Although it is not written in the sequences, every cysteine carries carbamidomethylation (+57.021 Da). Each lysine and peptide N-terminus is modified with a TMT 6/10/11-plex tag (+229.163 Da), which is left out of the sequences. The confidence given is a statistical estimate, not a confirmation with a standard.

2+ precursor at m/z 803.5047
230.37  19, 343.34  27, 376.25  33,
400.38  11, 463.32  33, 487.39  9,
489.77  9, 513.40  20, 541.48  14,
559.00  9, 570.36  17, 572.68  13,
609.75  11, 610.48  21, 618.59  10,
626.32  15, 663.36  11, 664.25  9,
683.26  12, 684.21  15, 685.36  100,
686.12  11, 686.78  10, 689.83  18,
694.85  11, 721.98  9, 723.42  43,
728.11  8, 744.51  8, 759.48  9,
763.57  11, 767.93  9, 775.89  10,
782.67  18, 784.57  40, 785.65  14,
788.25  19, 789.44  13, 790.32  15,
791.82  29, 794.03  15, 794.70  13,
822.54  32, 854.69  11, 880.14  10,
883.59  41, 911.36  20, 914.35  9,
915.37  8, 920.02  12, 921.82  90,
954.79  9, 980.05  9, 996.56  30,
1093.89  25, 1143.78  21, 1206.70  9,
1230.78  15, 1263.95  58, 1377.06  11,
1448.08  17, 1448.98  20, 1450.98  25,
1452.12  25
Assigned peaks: 376.25 is y1, 463.32 is y2, 610.48 is y3, 723.42 is y4, 822.54 is y5, 921.82 is y6, 1093.89 is y8, 1206.70 is y9, 1263.95 is y10, 343.34 is b1, 400.38 is b2, 513.40 is b3, 570.36 is b4, 685.36 is b5, 784.57 is b6, 883.59 is b7, 996.56 is b8, 1143.78 is b9, 1230.78 is b10, 794.70 is p-18^2+, 785.65 is b6 iso1
Best match: IGLGDVVLFSK, probability 99%
Modified residues: only the fixed ones | Calculated mass: 1604.9907 Da | Precursor mass error: +2.6 ppm | Matched intensity: 55% | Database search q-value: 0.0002 | Source protein: S1-like domain-containing protein (PAPYR_1483, A0ABQ8URR8) | Location: 117-127 | Order taken from the database: none

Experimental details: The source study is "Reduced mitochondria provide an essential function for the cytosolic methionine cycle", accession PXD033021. Sampled organism(s): Paratrimastix pyriformis. Sample conditions: material: cells; tmt channels: differential centrifugation subcellular fractions (LOPIT). Proteolytic enzyme: trypsin. Fragmentation was carried out by CID, with Orbitrap Fusion as the instrument. Expect fragment mass errors of up to 0.5 m/z.